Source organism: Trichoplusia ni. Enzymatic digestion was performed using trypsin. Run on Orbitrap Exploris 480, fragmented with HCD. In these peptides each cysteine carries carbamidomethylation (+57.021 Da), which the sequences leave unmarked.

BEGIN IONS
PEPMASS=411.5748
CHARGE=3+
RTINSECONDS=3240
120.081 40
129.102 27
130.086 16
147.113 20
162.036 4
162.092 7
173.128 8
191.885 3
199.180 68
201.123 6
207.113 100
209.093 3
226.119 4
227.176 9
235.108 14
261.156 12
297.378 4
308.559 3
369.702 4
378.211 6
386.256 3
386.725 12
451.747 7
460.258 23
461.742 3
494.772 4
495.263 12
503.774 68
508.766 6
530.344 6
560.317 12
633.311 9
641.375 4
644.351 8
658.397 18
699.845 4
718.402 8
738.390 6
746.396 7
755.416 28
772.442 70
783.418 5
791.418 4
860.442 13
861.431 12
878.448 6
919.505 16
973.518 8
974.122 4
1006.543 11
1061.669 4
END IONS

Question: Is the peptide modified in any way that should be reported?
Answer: No reportable modification.

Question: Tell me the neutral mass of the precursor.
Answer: 1231.703 Da, calculated as (m/z − 1.00728) × 3.

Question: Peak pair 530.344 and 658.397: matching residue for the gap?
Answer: The difference is 128.053, which corresponds to glutamine (Q), residue mass 128.059.

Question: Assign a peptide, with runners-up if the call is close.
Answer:
1) LLSFNQRLNK (confidence 0.99)

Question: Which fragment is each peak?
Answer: Imm-F (120.081), y1-H2O (129.102), y1-NH3 (130.086), y1 (147.113), internal LS-CO (173.128), a2 (199.180), internal LS (201.123), internal SF-CO (207.113), b2 (227.176), internal SF (235.108), y2 (261.156), y6-NH3++ (378.211), y6++ (386.725), y7-NH3++ (451.747), y7++ (460.258), y8-H2O++ (494.772), y8-NH3++ (495.263), y8++ (503.774), y4 (530.344), y9++ (560.317), y5-NH3 (641.375), y5 (658.397), y6-NH3 (755.416), y6 (772.442), y7 (919.505), y8 (1006.543)

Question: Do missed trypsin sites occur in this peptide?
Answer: missed=1; after R7.

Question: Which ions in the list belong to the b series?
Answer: b2.

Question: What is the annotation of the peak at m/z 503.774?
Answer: You are looking at y8++ at m/z 503.774, which corresponds to the last 8 residues (SFNQRLNK), charge 2+.

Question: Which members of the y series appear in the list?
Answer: y1, y2, y4, y5, y6, y7, y8 and y9.